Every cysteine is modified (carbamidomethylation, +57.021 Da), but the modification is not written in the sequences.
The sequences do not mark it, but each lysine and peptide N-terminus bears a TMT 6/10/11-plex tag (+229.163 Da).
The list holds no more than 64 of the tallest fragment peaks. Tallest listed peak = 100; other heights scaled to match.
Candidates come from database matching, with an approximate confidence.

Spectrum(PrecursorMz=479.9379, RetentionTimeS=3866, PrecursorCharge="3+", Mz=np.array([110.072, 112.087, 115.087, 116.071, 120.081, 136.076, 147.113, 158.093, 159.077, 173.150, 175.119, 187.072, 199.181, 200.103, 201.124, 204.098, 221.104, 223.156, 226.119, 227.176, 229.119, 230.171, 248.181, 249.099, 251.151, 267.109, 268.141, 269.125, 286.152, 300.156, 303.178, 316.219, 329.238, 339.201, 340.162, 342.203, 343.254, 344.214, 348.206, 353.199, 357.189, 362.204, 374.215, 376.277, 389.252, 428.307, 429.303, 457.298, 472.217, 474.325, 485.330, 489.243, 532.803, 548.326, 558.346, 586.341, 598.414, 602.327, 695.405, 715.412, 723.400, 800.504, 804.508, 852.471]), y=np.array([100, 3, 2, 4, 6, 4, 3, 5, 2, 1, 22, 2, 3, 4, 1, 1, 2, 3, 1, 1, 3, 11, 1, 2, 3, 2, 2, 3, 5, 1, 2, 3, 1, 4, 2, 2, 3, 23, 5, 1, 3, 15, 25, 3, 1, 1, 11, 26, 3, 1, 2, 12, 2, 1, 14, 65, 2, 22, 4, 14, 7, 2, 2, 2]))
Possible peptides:
* NLEHLLDAQR	0.99
Modified residues: only the fixed ones
Calculated monoisotopic mass: 1436.7939 Da
Error: -1.4 ppm
Protein match: GH12023p (Dmel\CG10286, Q9VI15)
Location: 319-328
Protein's organism: Drosophila melanogaster
Annotated peaks: y(1) at 175.119, y(2) at 303.178, y(3) at 374.215, y(4) at 489.243, y(5) at 602.327, y(6) at 715.412, y(7) at 852.471, b(1) at 344.214, b(2) at 457.298, b(3) at 586.341, b(4) at 723.400, b(4)++ at 362.204, b(7)++ at 532.803, y(1)-NH3 at 158.093, y(2)-NH3 at 286.152, y(3)-NH3 at 357.189, y(4)-NH3 at 472.217, b(4)-H2O++ at 353.199, a(1) at 316.219, a(2) at 429.303, a(3) at 558.346, a(4) at 695.405, internal-DA-CO at 159.077, internal-DA at 187.072, internal-LL-CO at 199.181, internal-AQ at 200.103, internal-LD-CO at 201.124, internal-HL-CO at 223.156, internal-LL at 227.176, internal-LD at 229.119, internal-EH-H2O at 249.099, internal-HL at 251.151, internal-EH at 267.109, internal-LDA at 300.156, internal-LLD at 342.203, imm. H at 110.072, imm. R-NH3 at 112.087, cleaved tag at 230.171

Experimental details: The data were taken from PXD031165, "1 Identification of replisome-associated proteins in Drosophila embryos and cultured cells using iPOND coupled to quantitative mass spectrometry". The sample was taken from Drosophila melanogaster. Sample conditions: extract: iPOND streptavidin pull-down of EdU-labelled nascent chromatin; multiplexed conditions: EdU pulse and thymidine chase replicates. Proteolysis was carried out with trypsin. MS2 fragmentation method: HCD.